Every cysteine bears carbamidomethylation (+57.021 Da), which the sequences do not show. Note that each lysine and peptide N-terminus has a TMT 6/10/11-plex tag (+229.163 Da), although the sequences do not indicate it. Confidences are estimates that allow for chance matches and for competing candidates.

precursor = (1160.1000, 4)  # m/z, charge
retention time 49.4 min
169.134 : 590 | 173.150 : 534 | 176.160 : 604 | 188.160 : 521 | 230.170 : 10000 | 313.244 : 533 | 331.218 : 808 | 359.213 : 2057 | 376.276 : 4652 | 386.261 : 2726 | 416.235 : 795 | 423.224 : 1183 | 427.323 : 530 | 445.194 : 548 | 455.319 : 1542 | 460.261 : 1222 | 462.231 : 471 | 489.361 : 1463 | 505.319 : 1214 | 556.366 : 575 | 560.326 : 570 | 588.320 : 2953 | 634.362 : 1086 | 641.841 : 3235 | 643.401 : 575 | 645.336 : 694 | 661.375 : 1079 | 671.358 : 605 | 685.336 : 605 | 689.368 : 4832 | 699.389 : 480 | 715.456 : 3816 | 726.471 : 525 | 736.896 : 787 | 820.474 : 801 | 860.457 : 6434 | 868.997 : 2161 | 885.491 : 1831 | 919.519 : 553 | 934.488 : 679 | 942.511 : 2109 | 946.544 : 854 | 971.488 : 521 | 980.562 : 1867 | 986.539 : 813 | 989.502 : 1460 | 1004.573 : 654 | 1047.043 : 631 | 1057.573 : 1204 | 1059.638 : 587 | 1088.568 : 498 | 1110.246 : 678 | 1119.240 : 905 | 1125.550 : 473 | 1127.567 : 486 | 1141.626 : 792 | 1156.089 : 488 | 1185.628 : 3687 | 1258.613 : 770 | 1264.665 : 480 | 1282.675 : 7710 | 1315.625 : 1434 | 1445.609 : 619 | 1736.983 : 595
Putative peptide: ETQTPVTAQPKEDEEEEDDVATPKPPVEPEEEK
ID confidence: 99%
Competing matches: -
Bonds covered: 21 of 32 | Protein: Cytoplasmic dynein 1 intermediate chain 2 (Dync1i2, O88487) | Position in protein: 133-165 | Taxon: Mus musculus
Ions assigned: 376.28 -> y1; 505.32 -> y2; 634.36 -> y3; 860.46 -> y5; 989.50 -> y6; 1088.57 -> y7; 641.84 -> y9^2; 1736.98 -> y11; 869.00 -> y11^2; 919.52 -> y12^2; 1004.57 -> y14^2; 359.21 -> b1; 460.26 -> b2; 588.32 -> b3; 689.37 -> b4; 885.49 -> b6; 986.54 -> b7; 1057.57 -> b8; 1185.63 -> b9; 1282.68 -> b10; 820.47 -> b11^2; 942.51 -> b13^2; 1315.63 -> b19^2; 1119.24 -> b24^3; 971.49 -> y6-H2O; 671.36 -> b4-H2O; 1264.67 -> b10-H2O; 1127.57 -> b16-NH3^2; 331.22 -> a1; 560.33 -> a3; 661.38 -> a4; 423.22 -> PPVE internal; 427.32 -> PK-CO internal; 455.32 -> PK internal; 556.37 -> TPK internal; 699.39 -> PKED internal; 230.17 -> whole tag

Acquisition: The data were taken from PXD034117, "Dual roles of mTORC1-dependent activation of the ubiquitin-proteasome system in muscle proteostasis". This sample is of Mus musculus origin. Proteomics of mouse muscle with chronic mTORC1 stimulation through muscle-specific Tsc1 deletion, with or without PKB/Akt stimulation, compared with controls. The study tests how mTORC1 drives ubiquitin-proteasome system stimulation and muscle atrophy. Recorded for this sample: material: skeletal muscle. Digestion: trypsin. The peptides were measured on Q Exactive HF.